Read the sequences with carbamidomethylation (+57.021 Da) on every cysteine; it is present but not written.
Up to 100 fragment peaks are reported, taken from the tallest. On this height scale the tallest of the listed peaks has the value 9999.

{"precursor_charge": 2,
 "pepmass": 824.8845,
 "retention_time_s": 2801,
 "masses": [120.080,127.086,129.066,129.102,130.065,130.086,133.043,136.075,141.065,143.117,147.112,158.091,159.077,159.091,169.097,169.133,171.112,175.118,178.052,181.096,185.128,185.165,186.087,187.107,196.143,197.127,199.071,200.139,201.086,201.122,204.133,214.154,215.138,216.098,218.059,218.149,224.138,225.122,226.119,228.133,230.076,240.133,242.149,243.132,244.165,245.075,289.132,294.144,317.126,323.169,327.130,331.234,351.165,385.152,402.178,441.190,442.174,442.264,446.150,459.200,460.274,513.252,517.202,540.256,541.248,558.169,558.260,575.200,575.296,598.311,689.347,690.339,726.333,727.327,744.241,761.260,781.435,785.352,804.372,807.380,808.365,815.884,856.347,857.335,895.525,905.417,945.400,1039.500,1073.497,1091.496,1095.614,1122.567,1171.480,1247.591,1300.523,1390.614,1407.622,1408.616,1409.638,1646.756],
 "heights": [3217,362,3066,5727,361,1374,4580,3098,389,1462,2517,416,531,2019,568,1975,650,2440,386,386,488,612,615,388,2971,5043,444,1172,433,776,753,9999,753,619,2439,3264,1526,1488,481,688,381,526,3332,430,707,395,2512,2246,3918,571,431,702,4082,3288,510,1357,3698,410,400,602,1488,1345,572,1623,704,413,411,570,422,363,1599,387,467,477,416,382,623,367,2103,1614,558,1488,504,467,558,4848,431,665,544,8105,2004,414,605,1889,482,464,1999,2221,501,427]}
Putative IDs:
1. QICGVWTDNDELAK: near certain
Modified residues: only the fixed ones
Error: -1.1 ppm
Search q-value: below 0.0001
Neutral mass: 1647.754 Da
Stretches of unproven order: Q1-I2
Fragment annotation: 129.102 -> y1-H2O, 130.086 -> y1-NH3, 133.043 -> imm(C(cam)), 147.112 -> y1, 159.091 -> imm(W), 185.128 -> int(LA), 200.139 -> y2-H2O, 201.122 -> y2-NH3, 214.154 -> a2, 215.138 -> int(EL-CO), 218.059 -> int(CG), 218.149 -> y2, 224.138 -> b2-H2O, 225.122 -> b2-NH3, 230.076 -> int(DN), 242.149 -> b2, 243.132 -> int(EL), 245.075 -> int(DE), 317.126 -> int(CGV), 331.234 -> y3, 385.152 -> b3-NH3, 402.178 -> b3, 441.190 -> b4-H2O, 442.174 -> b4-NH3, 442.264 -> y4-H2O, 446.150 -> int(TDND), 459.200 -> b4, 460.274 -> y4, 517.202 -> int(WTDN), 540.256 -> b5-H2O, 541.248 -> b5-NH3, 558.260 -> b5, 575.296 -> y5, 689.347 -> y6, 726.333 -> b6-H2O, 727.327 -> b6-NH3, 804.372 -> y7, 815.884 -> p-H2O++, 905.417 -> y8, 1073.497 -> y9-H2O, 1091.496 -> y9, 1171.480 -> b10-H2O, 1247.591 -> y11, 1300.523 -> b11-H2O, 1407.622 -> y12, 1408.616 -> y12 isotope

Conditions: The biological material was derived from Phaeodactylum tricornutum. Protein cleavage by trypsin. What were the spectra measured on? Q Exactive Plus.